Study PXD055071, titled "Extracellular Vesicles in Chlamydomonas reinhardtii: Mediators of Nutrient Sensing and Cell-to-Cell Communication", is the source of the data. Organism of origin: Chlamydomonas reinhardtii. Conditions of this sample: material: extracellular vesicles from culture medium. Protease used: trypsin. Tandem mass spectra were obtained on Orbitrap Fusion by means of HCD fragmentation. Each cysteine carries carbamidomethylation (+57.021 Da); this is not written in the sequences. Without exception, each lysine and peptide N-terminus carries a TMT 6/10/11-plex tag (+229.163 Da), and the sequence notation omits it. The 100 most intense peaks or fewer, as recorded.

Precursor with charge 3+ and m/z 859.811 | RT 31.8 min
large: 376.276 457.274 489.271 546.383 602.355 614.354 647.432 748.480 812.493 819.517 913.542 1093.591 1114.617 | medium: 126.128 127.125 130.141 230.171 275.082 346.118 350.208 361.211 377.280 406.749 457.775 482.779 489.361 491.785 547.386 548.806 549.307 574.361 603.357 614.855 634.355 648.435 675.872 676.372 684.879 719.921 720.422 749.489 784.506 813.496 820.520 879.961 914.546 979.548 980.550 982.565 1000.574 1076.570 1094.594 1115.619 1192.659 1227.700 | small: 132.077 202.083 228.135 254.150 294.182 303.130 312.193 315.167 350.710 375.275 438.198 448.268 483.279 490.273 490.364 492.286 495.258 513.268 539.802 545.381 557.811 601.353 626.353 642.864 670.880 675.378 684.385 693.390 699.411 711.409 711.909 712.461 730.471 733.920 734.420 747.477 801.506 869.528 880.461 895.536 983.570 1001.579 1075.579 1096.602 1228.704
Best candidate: MQLPLTSNLGTVNCATTGIK [99%]
Modifications: only the fixed ones
Chemical formula: C105[13C]8H195N27[15N]2O34S2
Matched intensity: 78%
Bonds covered: 18 of 19
Stretches of unproven order: G10-T11
Fragment matches: 126.128 -> reporter ion, 127.125 -> reporter ion, 130.141 -> reporter ion, 202.083 -> int. SN, 228.135 -> int. NL, 230.171 -> cleaved tag, 275.082 -> int. NC, 294.182 -> int. PLT-18, 303.130 -> int. TSN, 312.193 -> int. PLT, 315.167 -> int. SNL, 346.118 -> int. NCA, 361.211 -> b1, 376.276 -> y1, 377.280 -> y1+i, 489.271 -> b2, 489.361 -> y2, 490.273 -> b2+i, 490.364 -> y2+i, 513.268 -> int. PLTSN, 546.383 -> y3, 547.386 -> y3+i, 574.361 -> a3, 602.355 -> b3, 603.357 -> b3+i, 626.353 -> int. PLTSNL, 647.432 -> y4, 648.435 -> y4+i, 675.872 -> y11^2, 676.372 -> y11^2+i, 699.411 -> b4, 730.471 -> y5-18, 748.480 -> y5, 749.489 -> y5+i, 801.506 -> y6-18, 812.493 -> b5, 813.496 -> b5+i, 819.517 -> y6, 820.520 -> y6+i, 895.536 -> b6-18, 913.542 -> b6, 914.546 -> b6+i, 979.548 -> y7, 980.550 -> y7+i, 982.565 -> b7-18, 983.570 -> b7-18+i, 1000.574 -> b7, 1001.579 -> b7+i, 1075.579 -> y8-18, 1076.570 -> y8-17, 1093.591 -> y8, 1094.594 -> y8+i, 1096.602 -> b8-18, 1114.617 -> b8, 1115.619 -> b8+i, 1192.659 -> y9, 1227.700 -> b9, 1228.704 -> b9+i